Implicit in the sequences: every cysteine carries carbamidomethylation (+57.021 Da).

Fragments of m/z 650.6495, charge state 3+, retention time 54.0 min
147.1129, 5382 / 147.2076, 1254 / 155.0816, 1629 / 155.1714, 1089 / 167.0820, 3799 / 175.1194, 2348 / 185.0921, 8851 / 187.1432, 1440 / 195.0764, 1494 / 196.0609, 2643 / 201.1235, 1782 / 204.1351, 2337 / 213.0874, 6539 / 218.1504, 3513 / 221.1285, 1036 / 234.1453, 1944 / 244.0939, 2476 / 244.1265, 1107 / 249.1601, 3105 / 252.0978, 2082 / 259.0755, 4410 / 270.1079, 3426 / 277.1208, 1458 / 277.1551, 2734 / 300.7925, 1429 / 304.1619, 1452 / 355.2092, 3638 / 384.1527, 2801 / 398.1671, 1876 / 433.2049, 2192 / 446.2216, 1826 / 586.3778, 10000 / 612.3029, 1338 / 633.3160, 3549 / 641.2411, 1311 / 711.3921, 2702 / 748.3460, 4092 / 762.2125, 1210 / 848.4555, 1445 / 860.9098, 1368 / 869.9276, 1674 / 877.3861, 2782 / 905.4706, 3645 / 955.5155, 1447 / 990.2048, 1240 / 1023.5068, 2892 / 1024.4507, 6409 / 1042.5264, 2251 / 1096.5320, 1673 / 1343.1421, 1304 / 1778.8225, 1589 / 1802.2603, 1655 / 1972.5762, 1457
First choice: DPGNEQGPIHGHGWLHAK
P(correct): 99%
Modified residues: none | Molecular formula: C86H124N28O25 | Theoretical neutral mass: 1948.9292 Da | Precursor error: -1.3 ppm | Intensity explained: 38% | Backbone bonds with an ion: 10 of 17 | Residues whose order the peaks leave open: D1-P2, E5-I9, G13-L15
Peak identities: 185.09 (a(2)), 213.09 (b(2)), 147.11 (y(1)), 905.47 (y(8)), 355.21 (y(3)), 218.15 (y(2)), 270.11 (b(3)), 384.15 (b(4)), 711.39 (y(6)), 1042.53 (y(9)), 252.10 (b(3)-H2O), 398.17 (internal-PGNE), 201.12 (y(2)-NH3), 195.08 (b(2)-H2O), 848.46 (y(7)), 860.91 (y(16)-NH3²⁺)

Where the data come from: Taxon: Rattus norvegicus. The sample: strain: Sprague-Dawley; material: liver; treatment: disulfiram; dose: 100 mg/kg body weight; medium: standard diet; time: 12 weeks. Protease used: trypsin. Mass spectrometer: Q Exactive. Fragmentation method: HCD.